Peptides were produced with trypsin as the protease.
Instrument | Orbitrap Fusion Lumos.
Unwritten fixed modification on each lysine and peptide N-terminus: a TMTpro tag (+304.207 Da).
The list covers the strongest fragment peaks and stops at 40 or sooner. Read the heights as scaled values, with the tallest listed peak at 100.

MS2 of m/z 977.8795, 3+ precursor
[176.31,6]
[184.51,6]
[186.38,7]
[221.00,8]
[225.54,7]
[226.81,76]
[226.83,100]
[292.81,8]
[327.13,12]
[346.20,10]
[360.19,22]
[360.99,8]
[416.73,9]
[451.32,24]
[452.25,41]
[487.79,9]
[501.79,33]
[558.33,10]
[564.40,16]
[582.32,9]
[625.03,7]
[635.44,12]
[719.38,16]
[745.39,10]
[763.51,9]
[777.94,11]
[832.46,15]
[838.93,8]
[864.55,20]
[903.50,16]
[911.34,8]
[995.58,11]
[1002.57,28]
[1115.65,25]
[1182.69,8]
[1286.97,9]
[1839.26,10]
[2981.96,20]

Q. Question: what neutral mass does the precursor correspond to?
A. Take the m/z, subtract 1.00728, multiply what remains by 3, and you get 2930.617 Da.

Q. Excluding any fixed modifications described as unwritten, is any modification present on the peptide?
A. None to report.

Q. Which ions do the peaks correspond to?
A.
m/z 451.32: y1 +K
m/z 564.40: y2 +L
m/z 635.44: y3 +A
m/z 763.51: y4 +Q
m/z 864.55: y5 +T
m/z 995.58: y6 +M
m/z 582.32: b2 +NY
m/z 719.38: b3 +H
m/z 360.19: b3++
m/z 832.46: b4 +I
m/z 416.73: b4++
m/z 903.50: b5 +A
m/z 452.25: b5++
m/z 1002.57: b6 +V
m/z 501.79: b6++
m/z 1115.65: b7 +L
m/z 558.33: b7++
m/z 777.94: b12++
m/z 327.13: internal PGDG

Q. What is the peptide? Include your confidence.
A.
1) NYHIAVLPGDGIGPEVMTQALK, probability 99%

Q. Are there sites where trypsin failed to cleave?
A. The peptide contains none.